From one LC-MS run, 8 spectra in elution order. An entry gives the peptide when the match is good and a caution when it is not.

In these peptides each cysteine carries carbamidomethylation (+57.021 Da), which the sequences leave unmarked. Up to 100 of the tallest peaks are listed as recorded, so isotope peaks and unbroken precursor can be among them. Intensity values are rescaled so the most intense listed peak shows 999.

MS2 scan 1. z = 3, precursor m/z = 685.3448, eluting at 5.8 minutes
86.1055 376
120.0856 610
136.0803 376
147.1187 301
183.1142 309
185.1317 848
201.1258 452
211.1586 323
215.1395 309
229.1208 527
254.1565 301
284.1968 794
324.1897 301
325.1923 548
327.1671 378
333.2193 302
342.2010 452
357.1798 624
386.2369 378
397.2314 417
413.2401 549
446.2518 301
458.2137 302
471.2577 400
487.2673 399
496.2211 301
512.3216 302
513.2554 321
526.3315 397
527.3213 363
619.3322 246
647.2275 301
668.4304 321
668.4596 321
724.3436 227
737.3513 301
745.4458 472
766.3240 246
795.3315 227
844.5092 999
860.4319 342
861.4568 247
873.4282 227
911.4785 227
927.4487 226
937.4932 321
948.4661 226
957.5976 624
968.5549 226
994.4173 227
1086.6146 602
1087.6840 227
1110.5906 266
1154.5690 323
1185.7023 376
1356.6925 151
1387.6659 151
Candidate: no peptide assigned

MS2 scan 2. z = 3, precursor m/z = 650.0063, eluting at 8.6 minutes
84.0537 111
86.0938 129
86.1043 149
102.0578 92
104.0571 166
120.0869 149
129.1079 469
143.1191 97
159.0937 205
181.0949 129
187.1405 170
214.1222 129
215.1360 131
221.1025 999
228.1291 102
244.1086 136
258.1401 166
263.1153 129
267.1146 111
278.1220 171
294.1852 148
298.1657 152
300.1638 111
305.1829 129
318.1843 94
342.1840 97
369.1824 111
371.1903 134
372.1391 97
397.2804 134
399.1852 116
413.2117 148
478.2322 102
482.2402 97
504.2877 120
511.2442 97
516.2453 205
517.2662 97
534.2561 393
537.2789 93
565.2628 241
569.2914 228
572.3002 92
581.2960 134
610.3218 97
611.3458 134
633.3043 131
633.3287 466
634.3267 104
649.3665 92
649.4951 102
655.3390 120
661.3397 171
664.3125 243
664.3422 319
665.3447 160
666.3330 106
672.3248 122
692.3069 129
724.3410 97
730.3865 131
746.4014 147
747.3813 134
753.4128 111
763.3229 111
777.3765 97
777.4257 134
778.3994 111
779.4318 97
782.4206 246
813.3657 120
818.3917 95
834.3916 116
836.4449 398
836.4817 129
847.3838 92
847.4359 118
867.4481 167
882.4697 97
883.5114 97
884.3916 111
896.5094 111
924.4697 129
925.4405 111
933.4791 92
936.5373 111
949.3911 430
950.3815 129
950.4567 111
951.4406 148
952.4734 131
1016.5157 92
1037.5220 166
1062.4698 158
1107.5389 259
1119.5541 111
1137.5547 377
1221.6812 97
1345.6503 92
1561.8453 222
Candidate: no reliable match

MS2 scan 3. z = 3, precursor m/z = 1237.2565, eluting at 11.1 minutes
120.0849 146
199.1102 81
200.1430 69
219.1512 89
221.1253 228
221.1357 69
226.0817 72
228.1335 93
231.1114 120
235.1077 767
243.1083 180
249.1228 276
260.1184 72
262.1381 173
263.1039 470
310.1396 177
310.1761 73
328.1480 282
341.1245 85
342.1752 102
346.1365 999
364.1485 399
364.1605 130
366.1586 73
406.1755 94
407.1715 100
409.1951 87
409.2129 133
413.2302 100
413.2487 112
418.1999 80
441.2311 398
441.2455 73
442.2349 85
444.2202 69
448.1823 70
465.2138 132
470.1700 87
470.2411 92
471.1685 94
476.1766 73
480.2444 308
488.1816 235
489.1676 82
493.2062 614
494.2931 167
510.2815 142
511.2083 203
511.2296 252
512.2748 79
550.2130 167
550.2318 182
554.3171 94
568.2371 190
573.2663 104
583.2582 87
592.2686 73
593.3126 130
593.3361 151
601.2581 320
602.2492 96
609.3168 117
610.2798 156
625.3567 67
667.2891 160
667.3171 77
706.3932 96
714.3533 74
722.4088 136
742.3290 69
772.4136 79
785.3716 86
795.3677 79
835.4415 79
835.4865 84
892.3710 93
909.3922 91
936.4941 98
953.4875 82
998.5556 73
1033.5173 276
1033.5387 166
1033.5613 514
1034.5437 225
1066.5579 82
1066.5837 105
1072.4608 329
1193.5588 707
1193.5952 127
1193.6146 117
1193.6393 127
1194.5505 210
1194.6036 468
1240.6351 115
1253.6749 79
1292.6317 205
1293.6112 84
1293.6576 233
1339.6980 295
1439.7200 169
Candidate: none found

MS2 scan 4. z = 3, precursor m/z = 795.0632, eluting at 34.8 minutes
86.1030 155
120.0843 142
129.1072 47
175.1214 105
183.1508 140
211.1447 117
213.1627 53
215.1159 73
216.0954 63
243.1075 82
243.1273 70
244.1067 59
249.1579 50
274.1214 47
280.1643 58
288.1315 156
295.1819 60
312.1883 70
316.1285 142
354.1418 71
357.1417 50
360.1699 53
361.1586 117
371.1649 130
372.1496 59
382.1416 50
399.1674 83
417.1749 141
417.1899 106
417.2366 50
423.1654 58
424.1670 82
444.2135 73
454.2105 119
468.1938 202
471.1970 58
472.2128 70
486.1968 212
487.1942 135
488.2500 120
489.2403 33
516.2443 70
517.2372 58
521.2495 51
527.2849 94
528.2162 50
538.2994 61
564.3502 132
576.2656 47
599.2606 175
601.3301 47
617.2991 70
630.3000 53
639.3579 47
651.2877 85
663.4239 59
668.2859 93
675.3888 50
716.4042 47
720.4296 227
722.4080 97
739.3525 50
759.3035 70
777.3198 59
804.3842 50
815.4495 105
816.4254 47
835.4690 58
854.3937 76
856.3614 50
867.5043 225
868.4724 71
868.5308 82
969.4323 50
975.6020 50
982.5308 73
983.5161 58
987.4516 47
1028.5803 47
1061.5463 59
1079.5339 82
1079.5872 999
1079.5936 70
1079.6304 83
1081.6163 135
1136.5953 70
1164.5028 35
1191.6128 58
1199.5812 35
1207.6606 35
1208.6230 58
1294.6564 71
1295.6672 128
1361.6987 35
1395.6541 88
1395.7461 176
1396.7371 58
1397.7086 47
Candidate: unidentified

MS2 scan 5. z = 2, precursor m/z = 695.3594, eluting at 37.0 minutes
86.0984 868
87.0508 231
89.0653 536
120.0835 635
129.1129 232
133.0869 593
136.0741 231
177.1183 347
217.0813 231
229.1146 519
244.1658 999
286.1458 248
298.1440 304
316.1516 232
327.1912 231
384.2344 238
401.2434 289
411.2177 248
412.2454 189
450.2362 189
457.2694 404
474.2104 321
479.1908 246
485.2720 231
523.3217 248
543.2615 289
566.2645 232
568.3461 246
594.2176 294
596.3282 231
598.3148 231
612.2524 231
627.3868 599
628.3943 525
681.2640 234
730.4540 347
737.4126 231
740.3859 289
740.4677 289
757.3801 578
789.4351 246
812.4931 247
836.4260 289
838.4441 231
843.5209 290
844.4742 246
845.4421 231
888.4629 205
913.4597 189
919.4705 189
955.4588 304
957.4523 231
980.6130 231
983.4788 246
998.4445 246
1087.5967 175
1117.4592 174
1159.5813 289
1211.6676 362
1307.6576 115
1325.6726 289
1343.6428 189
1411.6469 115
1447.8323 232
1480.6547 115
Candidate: no confident match

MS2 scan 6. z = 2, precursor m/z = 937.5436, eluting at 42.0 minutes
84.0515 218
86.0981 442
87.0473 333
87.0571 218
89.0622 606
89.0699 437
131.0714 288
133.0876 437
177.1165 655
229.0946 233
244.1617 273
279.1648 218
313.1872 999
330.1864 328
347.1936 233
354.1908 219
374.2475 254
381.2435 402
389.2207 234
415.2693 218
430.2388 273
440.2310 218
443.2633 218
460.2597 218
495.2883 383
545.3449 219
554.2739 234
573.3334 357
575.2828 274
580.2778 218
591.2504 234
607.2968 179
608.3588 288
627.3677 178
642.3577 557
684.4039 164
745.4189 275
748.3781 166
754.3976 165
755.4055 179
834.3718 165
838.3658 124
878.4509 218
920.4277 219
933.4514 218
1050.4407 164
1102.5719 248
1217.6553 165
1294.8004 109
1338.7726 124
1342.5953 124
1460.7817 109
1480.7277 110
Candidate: no confident match

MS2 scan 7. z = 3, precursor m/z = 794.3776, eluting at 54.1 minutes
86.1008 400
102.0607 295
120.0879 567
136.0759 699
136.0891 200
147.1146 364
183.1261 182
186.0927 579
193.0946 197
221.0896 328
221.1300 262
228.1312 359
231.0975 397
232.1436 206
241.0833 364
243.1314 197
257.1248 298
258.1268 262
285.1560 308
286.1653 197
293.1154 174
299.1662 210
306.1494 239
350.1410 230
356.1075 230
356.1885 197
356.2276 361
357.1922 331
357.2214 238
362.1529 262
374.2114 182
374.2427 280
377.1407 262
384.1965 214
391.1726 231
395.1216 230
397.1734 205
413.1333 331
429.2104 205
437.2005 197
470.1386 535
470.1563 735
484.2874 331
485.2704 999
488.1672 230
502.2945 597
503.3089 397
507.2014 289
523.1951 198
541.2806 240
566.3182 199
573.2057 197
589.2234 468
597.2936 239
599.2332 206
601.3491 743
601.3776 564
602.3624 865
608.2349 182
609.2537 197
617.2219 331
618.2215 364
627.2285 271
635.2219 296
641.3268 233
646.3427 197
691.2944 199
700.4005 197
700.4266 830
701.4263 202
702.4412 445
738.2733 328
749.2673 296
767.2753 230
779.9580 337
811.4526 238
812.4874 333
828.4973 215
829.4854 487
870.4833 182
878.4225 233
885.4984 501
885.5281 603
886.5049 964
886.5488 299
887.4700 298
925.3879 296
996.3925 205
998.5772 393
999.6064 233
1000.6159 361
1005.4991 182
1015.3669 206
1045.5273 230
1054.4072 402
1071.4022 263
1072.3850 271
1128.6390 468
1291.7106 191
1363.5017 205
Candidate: unassigned

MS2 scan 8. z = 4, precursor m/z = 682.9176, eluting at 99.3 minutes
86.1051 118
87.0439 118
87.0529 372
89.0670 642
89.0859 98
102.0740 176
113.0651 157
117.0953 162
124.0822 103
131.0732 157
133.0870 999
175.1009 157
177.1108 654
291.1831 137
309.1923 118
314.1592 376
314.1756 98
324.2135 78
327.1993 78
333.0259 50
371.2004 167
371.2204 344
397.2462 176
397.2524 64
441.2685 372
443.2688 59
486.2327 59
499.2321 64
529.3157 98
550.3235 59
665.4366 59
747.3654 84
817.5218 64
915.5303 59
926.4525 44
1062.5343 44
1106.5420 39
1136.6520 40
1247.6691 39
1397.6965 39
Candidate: unassigned

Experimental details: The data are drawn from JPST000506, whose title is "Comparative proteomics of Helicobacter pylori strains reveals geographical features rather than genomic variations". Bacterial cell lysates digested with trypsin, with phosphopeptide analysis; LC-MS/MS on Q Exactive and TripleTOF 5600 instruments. Cleaved with trypsin.